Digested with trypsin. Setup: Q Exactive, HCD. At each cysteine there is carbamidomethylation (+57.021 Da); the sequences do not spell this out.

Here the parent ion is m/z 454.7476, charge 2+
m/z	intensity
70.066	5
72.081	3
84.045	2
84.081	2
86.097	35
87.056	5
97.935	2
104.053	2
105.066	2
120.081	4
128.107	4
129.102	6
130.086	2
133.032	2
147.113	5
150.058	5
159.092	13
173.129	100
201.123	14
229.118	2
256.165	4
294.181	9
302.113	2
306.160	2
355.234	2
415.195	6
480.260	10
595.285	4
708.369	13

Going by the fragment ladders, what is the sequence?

Precursor m/z 454.7476 at 2+ works out to 907.481 Da neutral mass.

y ladder (C-terminus first), start = water + proton (19.018):
y1 147.113: +128.095 = K
y2 294.181: +147.068 = F
y3 480.260: +186.079 = W
y4 595.285: +115.025 = D
y5 708.369: +113.084 = L/I
The gap from the last y ion to the whole peptide (MH+) is 200.12, which corresponds to a gap that may be L/I + S, or T + V (this step gives no order)

These singly charged ions give only part of the sequence: <gap 200.12>LDWFK. L is written for L/I.

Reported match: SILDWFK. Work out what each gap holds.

The gap of 200.12 is SI, calculated 200.116.
The peptide's calculated mass is 907.480 Da.

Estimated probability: 0.99
Matched peaks:
84.08  imm K-NH3
86.10  imm L/I
120.08  imm F
129.10  y1-H2O
130.09  y1-NH3
147.11  y1
159.09  imm W
173.13  a2
201.12  b2
229.12  int(LD)
294.18  y2
302.11  int(DW)
415.20  int(LDW)
480.26  y3
595.29  y4
708.37  y5